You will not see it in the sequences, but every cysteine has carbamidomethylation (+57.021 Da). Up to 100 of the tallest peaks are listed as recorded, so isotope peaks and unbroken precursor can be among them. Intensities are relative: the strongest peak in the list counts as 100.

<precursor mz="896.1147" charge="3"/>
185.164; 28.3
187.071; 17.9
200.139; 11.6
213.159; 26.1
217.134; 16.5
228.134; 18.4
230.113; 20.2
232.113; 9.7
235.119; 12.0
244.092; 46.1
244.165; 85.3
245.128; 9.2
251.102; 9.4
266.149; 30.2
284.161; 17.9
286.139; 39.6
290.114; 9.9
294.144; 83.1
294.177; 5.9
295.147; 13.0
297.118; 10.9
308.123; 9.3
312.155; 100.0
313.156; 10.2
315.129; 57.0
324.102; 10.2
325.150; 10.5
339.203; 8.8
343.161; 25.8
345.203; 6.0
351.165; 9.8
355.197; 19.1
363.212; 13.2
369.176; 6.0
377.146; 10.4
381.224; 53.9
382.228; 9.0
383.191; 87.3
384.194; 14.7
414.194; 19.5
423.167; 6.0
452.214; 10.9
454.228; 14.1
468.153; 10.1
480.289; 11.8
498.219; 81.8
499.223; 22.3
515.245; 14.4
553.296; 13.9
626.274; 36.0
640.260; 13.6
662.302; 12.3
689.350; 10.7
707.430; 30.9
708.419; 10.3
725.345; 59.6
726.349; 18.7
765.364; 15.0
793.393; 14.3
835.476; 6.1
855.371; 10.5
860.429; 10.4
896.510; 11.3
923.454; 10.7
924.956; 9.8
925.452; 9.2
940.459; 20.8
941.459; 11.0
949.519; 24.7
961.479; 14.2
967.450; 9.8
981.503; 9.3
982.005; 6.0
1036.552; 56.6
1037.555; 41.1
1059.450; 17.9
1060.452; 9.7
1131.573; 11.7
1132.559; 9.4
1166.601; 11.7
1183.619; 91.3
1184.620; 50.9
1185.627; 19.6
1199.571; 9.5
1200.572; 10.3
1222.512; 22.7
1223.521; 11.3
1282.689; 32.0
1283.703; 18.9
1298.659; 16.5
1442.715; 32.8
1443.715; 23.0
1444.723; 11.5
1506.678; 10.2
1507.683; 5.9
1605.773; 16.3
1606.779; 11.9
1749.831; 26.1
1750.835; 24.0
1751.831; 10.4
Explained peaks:
m/z 244.17: y2 +PK
m/z 381.22: y3 +H
m/z 480.29: y4 +V
m/z 835.48: y8
m/z 949.52: y9 +N
m/z 1036.55: y10 +S
m/z 1183.62: y11 +F
m/z 1282.69: y12 +V
m/z 1442.72: y13 +C
m/z 1605.77: y14 +Y
m/z 1749.83: y16 +GS
m/z 924.96: y17++ +V
m/z 981.50: y18++ +L
m/z 312.16: b3 +[Gln->pyro-Glu]-QTV
m/z 383.19: b4 +A
m/z 498.22: b5 +D
m/z 626.27: b6 +Q
m/z 725.35: b7 +V
m/z 363.21: y3-H2O
m/z 1166.60: y11-NH3
m/z 294.14: b3-H2O
m/z 284.16: a3
m/z 355.20: a4
m/z 185.16: internal VL-CO
m/z 187.07: internal AD
m/z 200.14: internal QV-CO
m/z 213.16: internal VL
m/z 228.13: internal QV
m/z 235.12: internal HP
m/z 244.09: internal DQ
m/z 251.10: internal SY
m/z 286.14: internal VAD
m/z 290.11: internal GSY-H2O
m/z 308.12: internal GSY
m/z 315.13: internal ADQ
m/z 324.10: internal YC
m/z 343.16: internal DQV
m/z 423.17: internal YCV
m/z 468.15: internal GSYC
m/z 295.15: b3-H2O 13C
m/z 313.16: b3 13C
m/z 382.23: y3 13C
m/z 384.19: b4 13C
m/z 499.22: b5 13C
m/z 726.35: b7 13C
m/z 925.45: y17++ 13C
m/z 982.01: y18++ 13C
m/z 1037.56: y10 13C
m/z 1184.62: y11 13C
m/z 1185.63: y11 13C2
m/z 1283.70: y12 13C
m/z 1443.72: y13 13C
m/z 1444.72: y13 13C2
m/z 1606.78: y14 13C
m/z 1750.84: y16 13C
m/z 1751.83: y16 13C2
Candidate: [Gln->pyro-Glu]-QTVADQVLVGSYCVFSNQGGLVHPK - 99%
Elemental formula: C119H184N32O37S; Calculated mass: 2685.3221 Da; Intensity explained: 74%; Backbone bonds with an ion: 17 of 24; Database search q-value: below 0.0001; From protein: Eukaryotic translation initiation factor 6 (EIF6, P56537); Protein positions: 140-164

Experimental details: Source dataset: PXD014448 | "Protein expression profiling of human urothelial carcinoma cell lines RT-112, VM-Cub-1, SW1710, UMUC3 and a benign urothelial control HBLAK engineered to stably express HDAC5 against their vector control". Organism(s): Homo sapiens. Sample conditions: strain: RT-112; material: cultured cells; genotype: HDAC5 overexpression (lentiviral); health: urothelial carcinoma; medium: DMEM GlutaMAX with 10% fetal calf serum. Peptides were produced with trypsin as the protease. Acquisition details: instrument Q Exactive, fragmentation HCD.